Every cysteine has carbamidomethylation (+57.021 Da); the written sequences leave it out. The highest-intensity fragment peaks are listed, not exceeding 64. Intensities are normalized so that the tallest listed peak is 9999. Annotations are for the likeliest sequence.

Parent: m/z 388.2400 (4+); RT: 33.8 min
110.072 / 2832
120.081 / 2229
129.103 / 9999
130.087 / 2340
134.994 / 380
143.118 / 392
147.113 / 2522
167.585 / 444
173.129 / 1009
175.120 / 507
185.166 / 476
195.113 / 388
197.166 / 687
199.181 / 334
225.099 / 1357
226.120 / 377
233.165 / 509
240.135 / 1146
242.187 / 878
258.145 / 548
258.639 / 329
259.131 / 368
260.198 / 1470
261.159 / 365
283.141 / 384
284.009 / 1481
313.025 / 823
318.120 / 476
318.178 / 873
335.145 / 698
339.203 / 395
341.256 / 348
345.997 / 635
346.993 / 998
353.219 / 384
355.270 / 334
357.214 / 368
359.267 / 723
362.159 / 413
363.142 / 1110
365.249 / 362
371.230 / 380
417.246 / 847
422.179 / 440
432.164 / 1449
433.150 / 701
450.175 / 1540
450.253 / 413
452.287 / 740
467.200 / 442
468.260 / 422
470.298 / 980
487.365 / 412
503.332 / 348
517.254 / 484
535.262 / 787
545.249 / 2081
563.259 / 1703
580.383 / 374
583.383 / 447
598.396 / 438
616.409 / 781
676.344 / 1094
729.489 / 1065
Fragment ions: 147.113 y1 | 260.198 y2 | 359.267 y3 | 487.365 y4 | 616.409 y5 | 729.489 y6 | 365.249 y6 2+ | 467.200 b4 | 129.103 y1-H2O | 130.087 y1-NH3 | 242.187 y2-H2O | 341.256 y3-H2O | 598.396 y5-H2O | 225.099 b2-H2O | 362.159 b3-H2O | 363.142 b3-NH3 | 450.175 b4-NH3 | 563.259 b5-NH3 | 676.344 b6-NH3 | 339.203 internal EKV-H2O | 353.219 internal KIE-H2O | 355.270 internal ILK | 357.214 internal EKV | 371.230 internal KIE | 470.298 internal IEKV | 110.072 H immonium
Candidate: QNHSILKIEKVLK (very high)
Modified residues: none | Molecular formula: C70H124N20O19 | Monoisotopic mass: 1548.9352 Da | Precursor mass error: -2.7 ppm | Backbone bonds with an ion: 7 of 12 | Source protein: BAG family molecular chaperone regulator 5 (BAG5, Q9UL15) | Position in protein: 272-284 | Species: Homo sapiens | Observed mass: 1548.931 Da

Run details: Sample from Homo sapiens. The proteins underwent trypsin digestion. The experiment used HCD for fragmentation.